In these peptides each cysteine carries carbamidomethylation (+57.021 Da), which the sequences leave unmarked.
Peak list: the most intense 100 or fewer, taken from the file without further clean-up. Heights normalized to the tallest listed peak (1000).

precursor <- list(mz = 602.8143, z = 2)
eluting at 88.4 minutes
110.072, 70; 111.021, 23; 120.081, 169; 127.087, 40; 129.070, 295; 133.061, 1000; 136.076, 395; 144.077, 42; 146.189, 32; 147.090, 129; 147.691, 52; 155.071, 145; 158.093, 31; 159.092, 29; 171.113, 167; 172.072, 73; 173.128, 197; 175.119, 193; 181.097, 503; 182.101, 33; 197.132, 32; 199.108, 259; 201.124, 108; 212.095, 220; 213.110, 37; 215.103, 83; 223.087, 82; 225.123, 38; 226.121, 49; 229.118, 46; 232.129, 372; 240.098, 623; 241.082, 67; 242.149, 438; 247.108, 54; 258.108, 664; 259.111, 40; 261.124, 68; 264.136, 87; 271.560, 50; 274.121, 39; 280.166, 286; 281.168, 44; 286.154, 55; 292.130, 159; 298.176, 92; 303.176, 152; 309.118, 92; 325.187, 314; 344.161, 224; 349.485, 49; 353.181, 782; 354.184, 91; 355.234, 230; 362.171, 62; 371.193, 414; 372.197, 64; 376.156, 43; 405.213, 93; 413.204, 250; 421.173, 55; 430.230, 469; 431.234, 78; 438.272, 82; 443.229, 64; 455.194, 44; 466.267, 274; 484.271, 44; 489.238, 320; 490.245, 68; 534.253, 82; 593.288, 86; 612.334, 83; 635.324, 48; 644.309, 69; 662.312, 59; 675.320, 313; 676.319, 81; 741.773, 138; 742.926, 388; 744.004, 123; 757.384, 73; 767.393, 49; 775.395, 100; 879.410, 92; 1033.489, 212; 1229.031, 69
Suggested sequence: EQIIQYPTVN
Match confidence: 0.99
Close rivals: none in contention
PTMs: none; Formula: C54H85N13O18; Mass error: +0.4 ppm; Intensity explained: 64%; Bonds covered: 7 of 9; Protein: FAD/NAD(P)-binding domain-containing protein (CB0940_00759, A0A2G5IB34); Residues: 101-110; Precursor neutral mass: 1203.614 Da; Residues the ladder does not order: E1-Q2, P7-T8
Ions assigned: 133.061 [y1], 232.129 [y2], 430.230 [y4], 593.288 [y5], 258.108 [b2], 371.193 [b3], 484.271 [b4], 612.334 [b5], 775.395 [b6], 215.103 [y2-NH3], 413.204 [y4-NH3], 240.098 [b2-H2O], 241.082 [b2-NH3], 353.181 [b3-H2O], 466.267 [b4-H2O], 757.384 [b6-H2O], 171.113 [internal-PT-CO], 173.128 [internal-TV-CO], 181.097 [internal-PT-H2O], 199.108 [internal-PT], 201.124 [internal-TV], 242.149 [internal-QI], 261.124 [internal-YP], 264.136 [internal-QY-CO], 280.166 [internal-PTV-H2O], 292.130 [internal-QY], 298.176 [internal-PTV], 344.161 [internal-YPT-H2O], 355.234 [internal-QII], 362.171 [internal-YPT], 405.213 [internal-IQY], 136.076 [imm(Y)], 182.101 [internal-PT-H2O iso1], 259.111 [b2 iso1], 281.168 [internal-PTV-H2O iso1], 354.184 [b3-H2O iso1], 372.197 [b3 iso1], 431.234 [y4 iso1]

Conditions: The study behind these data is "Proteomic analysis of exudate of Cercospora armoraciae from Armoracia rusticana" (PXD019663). The sample was obtained from Cercospora armoraciae. This study characterises the proteins in droplet exudate produced by the horseradish leaf spot pathogen Cercospora armoraciae grown on potato dextrose agar, to explore the exudate's possible role in virulence. A single pooled exudate sample was analysed by shotgun proteomics, with no comparison groups. Sample details: material: hyphal exudate droplets; medium: potato dextrose agar; time: 20 days growth. Digestion was done with trypsin. The mass spectrometer used for acquisition was Orbitrap Fusion Lumos.